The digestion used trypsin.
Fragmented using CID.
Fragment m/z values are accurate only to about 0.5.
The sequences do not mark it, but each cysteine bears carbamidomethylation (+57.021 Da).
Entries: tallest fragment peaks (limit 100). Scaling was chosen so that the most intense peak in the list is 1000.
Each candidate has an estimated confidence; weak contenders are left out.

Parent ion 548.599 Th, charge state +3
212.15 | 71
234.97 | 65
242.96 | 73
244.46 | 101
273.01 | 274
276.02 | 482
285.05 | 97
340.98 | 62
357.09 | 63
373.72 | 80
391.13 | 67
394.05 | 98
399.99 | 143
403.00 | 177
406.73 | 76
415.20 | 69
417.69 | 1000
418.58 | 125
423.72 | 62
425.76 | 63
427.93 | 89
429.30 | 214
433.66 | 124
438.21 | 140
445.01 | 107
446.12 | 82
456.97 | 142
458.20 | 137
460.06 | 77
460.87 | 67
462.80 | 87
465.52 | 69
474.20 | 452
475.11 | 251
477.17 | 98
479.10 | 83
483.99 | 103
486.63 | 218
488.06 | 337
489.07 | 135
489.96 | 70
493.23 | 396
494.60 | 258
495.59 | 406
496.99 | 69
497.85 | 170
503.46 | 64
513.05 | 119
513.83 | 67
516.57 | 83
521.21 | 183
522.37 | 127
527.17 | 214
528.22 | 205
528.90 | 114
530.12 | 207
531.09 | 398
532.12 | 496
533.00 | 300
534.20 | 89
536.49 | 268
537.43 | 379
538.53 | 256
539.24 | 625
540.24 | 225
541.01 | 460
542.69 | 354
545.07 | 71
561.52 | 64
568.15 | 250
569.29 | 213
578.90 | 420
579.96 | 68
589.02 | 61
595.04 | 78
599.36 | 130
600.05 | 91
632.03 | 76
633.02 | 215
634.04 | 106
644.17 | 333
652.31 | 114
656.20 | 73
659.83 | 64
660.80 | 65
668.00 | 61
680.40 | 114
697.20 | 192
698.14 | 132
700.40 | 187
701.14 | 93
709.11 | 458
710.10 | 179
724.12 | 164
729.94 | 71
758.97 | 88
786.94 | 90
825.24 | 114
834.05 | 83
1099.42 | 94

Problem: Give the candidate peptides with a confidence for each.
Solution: IINGGLECGGQGPDTR
How sure: 99%

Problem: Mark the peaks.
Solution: 276.02 (y2+), 340.98 (b3+), 391.13 (y3+), 394.05 (y8++), 429.30 (b8++), 474.20 (y9++), 488.06 (y4+), 489.07 (y4+ isotope), 542.69 (prec-H2O+++), 545.07 (y5+), 568.15 (b6+), 578.90 (b12++), 595.04 (y11++), 652.31 (y13++), 656.20 (y6-NH3+), 697.20 (b7+), 709.11 (y14++), 1099.42 (b11+)

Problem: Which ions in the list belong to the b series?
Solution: b3, b6, b7, b8, b11 and b12.